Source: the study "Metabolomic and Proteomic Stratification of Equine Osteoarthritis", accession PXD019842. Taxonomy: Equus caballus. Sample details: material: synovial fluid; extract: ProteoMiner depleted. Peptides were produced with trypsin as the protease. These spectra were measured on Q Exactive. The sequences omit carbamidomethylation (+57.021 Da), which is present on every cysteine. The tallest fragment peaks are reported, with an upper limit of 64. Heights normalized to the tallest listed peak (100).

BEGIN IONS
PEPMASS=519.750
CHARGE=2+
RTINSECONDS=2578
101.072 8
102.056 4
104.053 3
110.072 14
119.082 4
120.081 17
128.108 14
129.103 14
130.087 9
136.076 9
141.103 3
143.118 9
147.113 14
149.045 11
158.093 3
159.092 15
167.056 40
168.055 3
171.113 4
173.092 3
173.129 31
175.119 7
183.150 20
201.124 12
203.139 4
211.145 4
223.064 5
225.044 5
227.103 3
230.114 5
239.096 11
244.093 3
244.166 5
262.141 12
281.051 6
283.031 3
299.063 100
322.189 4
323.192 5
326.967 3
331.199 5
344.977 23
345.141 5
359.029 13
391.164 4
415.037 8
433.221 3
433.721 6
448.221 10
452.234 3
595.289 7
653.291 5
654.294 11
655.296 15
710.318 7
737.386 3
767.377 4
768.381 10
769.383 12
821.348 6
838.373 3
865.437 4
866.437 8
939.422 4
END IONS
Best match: VTQDFWDK
How sure: near certain, 99%
Monoisotopic mass: 1037.4818 Da; Intensity explained: 28%; Backbone bonds with an ion: 7 of 7; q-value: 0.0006; Protein: Apolipoprotein A-I (APOA1, A0A9L0RR06); Peptide ends: one end was not made by the enzyme
Assigned peaks: [(101.072, "immonium Q"), (120.081, "immonium F"), (129.103, "y1-H2O"), (130.087, "y1-NH3"), (147.113, "y1"), (159.092, "immonium W"), (173.129, "a2"), (201.124, "b2"), (262.141, "y2"), (345.141, "internal-TQD"), (391.164, "internal-QDF"), (448.221, "y3"), (595.289, "y4"), (710.318, "y5"), (821.348, "y6-NH3"), (838.373, "y6"), (939.422, "y7")]